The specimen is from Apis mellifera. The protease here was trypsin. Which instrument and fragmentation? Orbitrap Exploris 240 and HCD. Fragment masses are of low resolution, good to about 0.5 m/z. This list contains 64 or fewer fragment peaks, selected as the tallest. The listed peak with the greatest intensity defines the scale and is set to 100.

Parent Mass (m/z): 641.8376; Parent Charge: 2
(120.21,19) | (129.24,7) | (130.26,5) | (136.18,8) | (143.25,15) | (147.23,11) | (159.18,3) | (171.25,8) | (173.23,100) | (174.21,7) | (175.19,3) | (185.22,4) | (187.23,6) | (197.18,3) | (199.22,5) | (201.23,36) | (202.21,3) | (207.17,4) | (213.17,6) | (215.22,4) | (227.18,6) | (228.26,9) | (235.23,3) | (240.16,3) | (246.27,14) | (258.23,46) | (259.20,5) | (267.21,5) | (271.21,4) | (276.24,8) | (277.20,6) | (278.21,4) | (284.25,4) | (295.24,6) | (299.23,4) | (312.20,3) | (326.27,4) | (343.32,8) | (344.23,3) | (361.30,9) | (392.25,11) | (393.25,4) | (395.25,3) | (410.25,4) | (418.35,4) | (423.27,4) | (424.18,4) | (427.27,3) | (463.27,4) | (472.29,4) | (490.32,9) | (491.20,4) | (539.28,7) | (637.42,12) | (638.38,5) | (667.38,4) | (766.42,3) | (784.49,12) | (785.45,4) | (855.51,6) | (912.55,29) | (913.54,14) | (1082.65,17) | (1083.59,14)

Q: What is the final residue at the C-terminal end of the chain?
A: That is lysine (K).

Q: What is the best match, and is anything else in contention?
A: SLGLGAFFEDVK (very strong)

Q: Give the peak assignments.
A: imm(F) (120.21) | y1-H2O+ (129.24) | y1+ (147.23) | a2+ (173.23) | b2+ (201.23) | y2-H2O+ (228.26) | b3-H2O+ (240.16) | y2+ (246.27) | b3+ (258.23) | y3+ (361.30) | b5-H2O+ (410.25) | y4-H2O+ (472.29) | y4+ (490.32) | y4+ isotope (491.20) | y5+ (637.42) | y5+ isotope (638.38) | y6-H2O+ (766.42) | y6+ (784.49) | y6+ isotope (785.45) | y7+ (855.51) | y8+ (912.55) | y8+ isotope (913.54) | y10+ (1082.65) | y10+ isotope (1083.59)

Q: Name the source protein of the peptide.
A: Pyruvate carboxylase (412876, A0A7M7H120), residues 898 to 909.